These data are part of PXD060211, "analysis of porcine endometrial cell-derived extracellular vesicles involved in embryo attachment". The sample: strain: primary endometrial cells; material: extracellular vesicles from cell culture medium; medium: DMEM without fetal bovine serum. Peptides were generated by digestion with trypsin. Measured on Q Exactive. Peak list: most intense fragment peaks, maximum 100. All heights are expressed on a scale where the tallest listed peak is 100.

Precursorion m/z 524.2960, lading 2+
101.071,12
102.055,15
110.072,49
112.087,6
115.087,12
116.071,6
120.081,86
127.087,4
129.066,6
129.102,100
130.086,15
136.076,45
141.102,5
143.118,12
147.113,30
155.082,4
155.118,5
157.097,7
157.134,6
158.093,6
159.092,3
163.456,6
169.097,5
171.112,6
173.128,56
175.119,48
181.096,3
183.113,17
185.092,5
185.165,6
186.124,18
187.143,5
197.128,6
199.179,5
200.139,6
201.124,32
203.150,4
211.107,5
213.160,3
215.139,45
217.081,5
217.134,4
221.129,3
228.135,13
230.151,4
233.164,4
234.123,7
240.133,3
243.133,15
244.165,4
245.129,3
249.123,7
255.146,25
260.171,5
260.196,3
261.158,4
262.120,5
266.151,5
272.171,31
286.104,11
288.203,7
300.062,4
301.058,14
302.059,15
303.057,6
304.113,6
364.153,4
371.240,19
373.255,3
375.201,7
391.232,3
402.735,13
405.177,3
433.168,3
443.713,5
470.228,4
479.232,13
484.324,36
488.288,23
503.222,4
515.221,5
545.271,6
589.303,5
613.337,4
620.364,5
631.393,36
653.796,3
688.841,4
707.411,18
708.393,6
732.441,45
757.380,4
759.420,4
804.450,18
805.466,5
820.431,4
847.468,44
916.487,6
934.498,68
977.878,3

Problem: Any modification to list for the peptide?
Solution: No, none to report.

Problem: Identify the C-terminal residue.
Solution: Arginine, written R.

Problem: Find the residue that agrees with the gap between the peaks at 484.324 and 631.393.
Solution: The observed gap, 147.069, agrees with the residue mass of phenylalanine (F), 147.068.

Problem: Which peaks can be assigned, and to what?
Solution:
- 175.12: y(1)
- 272.17: y(2)
- 371.24: y(3)
- 484.32: y(4)
- 631.39: y(5)
- 732.44: y(6)
- 847.47: y(7)
- 934.50: y(8)
- 201.12: b(2)
- 158.09: y(1)-NH3
- 255.15: y(2)-NH3
- 916.49: y(8)-H2O
- 183.11: b(2)-H2O
- 173.13: a(2)
- 185.17: int(LV-CO)
- 197.13: int(VP)
- 213.16: int(LV)
- 217.08: int(DT)
- 221.13: int(TF-CO)
- 233.16: int(FL-CO)
- 249.12: int(TF)
- 261.16: int(FL)
- 286.10: int(SDT-H2O)
- 304.11: int(SDT)
- 364.15: int(DTF)
- 112.09: immonium R-NH3
- 120.08: immonium F

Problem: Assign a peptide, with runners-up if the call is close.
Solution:
1. ISDTFLVPR (99%)

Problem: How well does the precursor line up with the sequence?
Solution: The calculated value is m/z 524.2953, and the resulting error is +1.3 ppm.

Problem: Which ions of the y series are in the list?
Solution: y1, y2, y3, y4, y5, y6, y7 and y8.

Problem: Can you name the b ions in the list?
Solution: b2.

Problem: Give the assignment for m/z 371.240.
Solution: Peak m/z 371.240 -> y(3): the last 3 residues (VPR), charge 1+.